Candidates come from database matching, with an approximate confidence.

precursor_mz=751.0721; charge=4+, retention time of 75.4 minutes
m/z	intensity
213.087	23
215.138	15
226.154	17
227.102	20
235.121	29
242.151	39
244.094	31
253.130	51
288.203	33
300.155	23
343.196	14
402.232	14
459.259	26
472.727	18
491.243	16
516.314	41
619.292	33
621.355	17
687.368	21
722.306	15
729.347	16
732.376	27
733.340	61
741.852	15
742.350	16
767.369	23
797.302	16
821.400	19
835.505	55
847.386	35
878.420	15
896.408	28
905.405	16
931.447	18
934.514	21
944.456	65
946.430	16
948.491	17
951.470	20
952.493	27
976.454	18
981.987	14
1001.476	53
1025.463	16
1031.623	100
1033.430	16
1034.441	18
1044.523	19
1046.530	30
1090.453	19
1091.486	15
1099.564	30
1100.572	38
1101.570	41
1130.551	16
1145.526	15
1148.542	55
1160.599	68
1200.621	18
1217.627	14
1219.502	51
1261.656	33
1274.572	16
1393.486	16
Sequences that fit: {"SLDQTDMHGDSEYNIM[Oxidation]FGPDIC[Carbamidomethyl]GPGTK": "uncertain", "SLDQTDM[Oxidation]HGDSEYNIMFGPDIC[Carbamidomethyl]GPGTK": "outside chance"}
The peaks do not settle the modification site.
Observed mass: 3000.259 Da
Ion assignments (first sequence): 402.23 (y4), 459.26 (y5), 472.73 (y9++), 619.29 (y6), 732.38 (y7), 797.30 (b14++), 847.39 (y8), 944.46 (y9), 1001.48 (y10), 1130.55 (y11-H2O), 1148.54 (y11)

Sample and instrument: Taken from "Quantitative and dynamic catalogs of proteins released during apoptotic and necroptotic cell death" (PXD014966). This one is from Homo sapiens. Enzymatic digestion was performed using trypsin. Fragmented by HCD.